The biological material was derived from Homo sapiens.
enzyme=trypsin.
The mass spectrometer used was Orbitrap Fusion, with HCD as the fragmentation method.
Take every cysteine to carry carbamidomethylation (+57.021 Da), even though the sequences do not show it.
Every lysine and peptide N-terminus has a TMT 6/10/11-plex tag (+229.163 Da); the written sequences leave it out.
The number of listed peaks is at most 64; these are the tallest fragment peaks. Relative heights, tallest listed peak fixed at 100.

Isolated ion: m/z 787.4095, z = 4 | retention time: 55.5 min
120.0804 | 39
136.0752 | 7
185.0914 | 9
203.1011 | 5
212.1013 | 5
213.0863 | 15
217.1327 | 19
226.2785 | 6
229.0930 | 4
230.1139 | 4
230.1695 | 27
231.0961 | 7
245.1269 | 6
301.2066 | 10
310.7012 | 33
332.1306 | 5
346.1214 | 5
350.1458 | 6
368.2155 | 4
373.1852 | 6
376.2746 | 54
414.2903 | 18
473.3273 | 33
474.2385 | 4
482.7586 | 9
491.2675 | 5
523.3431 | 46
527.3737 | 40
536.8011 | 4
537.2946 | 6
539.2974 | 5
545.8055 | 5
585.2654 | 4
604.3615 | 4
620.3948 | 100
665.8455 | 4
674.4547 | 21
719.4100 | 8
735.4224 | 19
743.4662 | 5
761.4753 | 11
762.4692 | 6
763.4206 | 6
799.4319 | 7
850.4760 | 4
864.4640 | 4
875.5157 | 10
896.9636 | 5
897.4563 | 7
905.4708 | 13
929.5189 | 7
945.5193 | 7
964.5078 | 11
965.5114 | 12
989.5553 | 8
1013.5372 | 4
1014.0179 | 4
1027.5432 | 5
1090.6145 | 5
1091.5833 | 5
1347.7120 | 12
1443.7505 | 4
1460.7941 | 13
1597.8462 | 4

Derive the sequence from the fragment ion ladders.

Precursor m/z = 787.4095, charge = 4+, neutral mass = 3145.609 Da.

y series | from C-terminus | start H2O + H+ (19.018):
y1 376.2746: +357.2568 = K(+229.16)
y2 523.3431: +147.0685 = F
y3 620.3948: +97.0517 = P
y4 735.4224: +115.0276 = D
y5 864.4640: +129.0416 = E
y6 965.5114: +101.0474 = T
The last y ion falls 2181.10 short of MH+, which corresponds to a stretch that the mass alone does not identify

The b-ion series, read from the N-terminus, with a start of 1.007 (one proton):
b1 301.2066: +300.1993 = A with the terminal +229.16
b2 414.2903: +113.0837 = L/I
b3 527.3737: +113.0834 = L/I
b5 761.4753: +234.1016 = maybe A + Y, or F + S, or H + P; order not shown
b6 875.5157: +114.0404 = N
b7 989.5553: +114.0396 = N
b8 1090.6145: +101.0592 = T
b10 1347.7120: +257.0975 = maybe A + W, or C(+57.02) + P, or E + Q; order not shown
b11 1460.7941: +113.0821 = L/I
b12 1597.8462: +137.0521 = H

The complement of y 965.5114 lies 584.27 from b 1597.8462: a stretch that the mass alone does not identify

Sequence with mass gaps: ALL<234.1016>NNT<257.0975>LH<584.27>TEDPFK. L stands for leucine or isoleucine, which have the same mass.

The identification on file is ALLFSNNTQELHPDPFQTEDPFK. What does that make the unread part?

234.1016: FS, 234.100 by calculation
257.0975: QE, 257.101 by calculation
584.27: PDPFQ, 584.259 by calculation
Its calculated mass is 3145.613 Da, and the precursor gives 3145.609.

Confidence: 0.99
Peak assignments: 120.0804 immonium F, 185.0914 PD-CO internal, 203.1011 TE-CO internal, 212.1013 TQ-H2O internal, 213.0863 PD internal, 217.1327 PF-CO internal, 229.0930 NN internal, 230.1139 TQ internal, 230.1695 cleaved tag, 231.0961 TE internal, 245.1269 PF internal, 301.2066 b1, 310.7012 y3^2+, 346.1214 TED internal, 350.1458 HPD internal, 368.2155 y4^2+, 373.1852 PFQ internal, 376.2746 y1, 414.2903 b2, 523.3431 y2, 527.3737 b3, 585.2654 PDPFQ internal, 620.3948 y3, 735.4224 y4, 743.4662 b5-H2O, 761.4753 b5, 799.4319 b12^2+, 864.4640 y5, 875.5157 b6, 896.9636 b14-NH3^2+, 905.4708 b14^2+, 965.5114 y6, 989.5553 b7, 1090.6145 b8, 1347.7120 b10, 1460.7941 b11, 1597.8462 b12